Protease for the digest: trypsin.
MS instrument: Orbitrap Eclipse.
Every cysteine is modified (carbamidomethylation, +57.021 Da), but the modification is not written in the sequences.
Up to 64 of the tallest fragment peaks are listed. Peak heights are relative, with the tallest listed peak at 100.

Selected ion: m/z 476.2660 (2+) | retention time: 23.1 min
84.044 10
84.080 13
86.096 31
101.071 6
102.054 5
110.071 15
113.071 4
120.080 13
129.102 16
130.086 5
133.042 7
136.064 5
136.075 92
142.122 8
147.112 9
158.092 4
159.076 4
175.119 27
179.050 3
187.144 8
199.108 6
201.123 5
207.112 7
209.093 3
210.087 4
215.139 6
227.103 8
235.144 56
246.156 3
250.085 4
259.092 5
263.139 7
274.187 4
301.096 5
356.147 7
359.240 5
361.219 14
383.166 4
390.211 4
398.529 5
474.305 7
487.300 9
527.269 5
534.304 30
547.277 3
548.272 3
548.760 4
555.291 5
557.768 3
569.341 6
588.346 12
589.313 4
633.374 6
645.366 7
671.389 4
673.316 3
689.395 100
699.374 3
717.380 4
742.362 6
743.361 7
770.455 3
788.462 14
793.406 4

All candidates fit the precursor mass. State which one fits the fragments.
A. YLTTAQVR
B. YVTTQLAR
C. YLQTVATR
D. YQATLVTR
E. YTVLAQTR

Option B.

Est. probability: 99%
Explained peaks: 84.044 = imm Q-NH3 | 86.096 = imm L/I | 101.071 = imm Q | 136.075 = imm Y | 158.092 = y(1)-NH3 | 175.119 = y(1) | 201.123 = int. VT | 235.144 = a(2) | 246.156 = y(2) | 263.139 = b(2) | 359.240 = y(3) | 487.300 = y(4) | 588.346 = y(5) | 671.389 = y(6)-H2O | 689.395 = y(6) | 770.455 = y(7)-H2O | 788.462 = y(7)